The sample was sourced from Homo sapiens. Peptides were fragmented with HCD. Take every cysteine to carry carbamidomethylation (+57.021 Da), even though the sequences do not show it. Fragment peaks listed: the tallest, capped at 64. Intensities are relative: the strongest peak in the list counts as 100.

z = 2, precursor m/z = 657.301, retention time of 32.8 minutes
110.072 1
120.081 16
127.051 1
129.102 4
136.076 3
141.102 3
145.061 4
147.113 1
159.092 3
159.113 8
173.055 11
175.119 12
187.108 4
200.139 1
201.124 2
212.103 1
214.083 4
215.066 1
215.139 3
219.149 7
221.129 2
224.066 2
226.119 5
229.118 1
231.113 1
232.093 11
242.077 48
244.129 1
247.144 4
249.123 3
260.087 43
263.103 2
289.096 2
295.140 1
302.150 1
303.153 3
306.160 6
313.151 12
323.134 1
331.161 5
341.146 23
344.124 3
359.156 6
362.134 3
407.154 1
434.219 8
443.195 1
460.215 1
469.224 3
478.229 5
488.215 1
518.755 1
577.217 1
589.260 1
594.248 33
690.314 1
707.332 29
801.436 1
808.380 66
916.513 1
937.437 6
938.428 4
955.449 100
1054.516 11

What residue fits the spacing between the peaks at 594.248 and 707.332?
The two peaks differ by 113.084; this matches leucine or isoleucine (L/I), residue mass 113.084.

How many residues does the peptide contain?
A total of 11 residues.

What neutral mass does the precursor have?
Take the m/z, subtract 1.00728, multiply what remains by 2, and you get 1312.587 Da.

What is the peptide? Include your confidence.
DGSVFTLCQMR [0.99]

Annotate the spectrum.
mz,ion
120.081,imm F
145.061,a2
159.113,int(SV-CO)
173.055,b2
175.119,y1
187.108,int(SV)
215.139,int(TL)
219.149,int(VF-CO)
221.129,int(FT-CO)
226.119,int(GSV-H2O)
231.113,int(FT-H2O)
232.093,a3
242.077,b3-H2O
244.129,int(GSV)
247.144,int(VF)
249.123,int(FT)
260.087,b3
289.096,int(CQ)
306.160,y2
331.161,a4
341.146,b4-H2O
359.156,b4
434.219,y3
469.224,y7-H2O 2+
478.229,y7 2+
488.215,b5-H2O
518.755,y8-H2O 2+
577.217,y4-NH3
589.260,b6-H2O
594.248,y4
707.332,y5
808.380,y6
937.437,y7-H2O
938.428,y7-NH3
955.449,y7
1054.516,y8

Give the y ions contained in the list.
y1, y2, y3, y4, y5, y6, y7 and y8.